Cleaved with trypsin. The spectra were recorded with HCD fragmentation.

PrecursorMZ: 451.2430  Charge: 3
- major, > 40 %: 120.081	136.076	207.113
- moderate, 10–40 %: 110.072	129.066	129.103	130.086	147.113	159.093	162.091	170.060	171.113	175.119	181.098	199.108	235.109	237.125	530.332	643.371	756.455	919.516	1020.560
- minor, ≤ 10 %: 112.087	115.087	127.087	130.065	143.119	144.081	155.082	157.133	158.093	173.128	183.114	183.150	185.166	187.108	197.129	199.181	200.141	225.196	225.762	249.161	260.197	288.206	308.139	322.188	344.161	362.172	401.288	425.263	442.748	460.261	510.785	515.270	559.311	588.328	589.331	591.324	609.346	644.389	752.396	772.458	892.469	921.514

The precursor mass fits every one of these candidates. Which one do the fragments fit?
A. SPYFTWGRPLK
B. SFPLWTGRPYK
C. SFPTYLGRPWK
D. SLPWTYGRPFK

Answer: C
The b and y ions that match come to 3 for A, 5 for B, 10 for C and 1 for D.

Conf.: very high, 99%
Ions assigned: 112.087: imm R-17 | 120.081: imm F | 129.103: y1-18 | 130.086: y1-17 | 136.076: imm Y | 143.119: internal LG-28 | 147.113: y1 | 159.093: imm W | 171.113: internal LG | 181.098: internal PT-18 | 199.108: internal PT | 207.113: a2 | 235.109: b2 | 322.188: y5(2+) | 344.161: internal PTY-18 | 362.172: internal PTY | 460.261: y7(2+) | 510.785: y8(2+) | 559.311: y9(2+) | 643.371: y5 | 756.455: y6 | 919.516: y7 | 1020.560: y8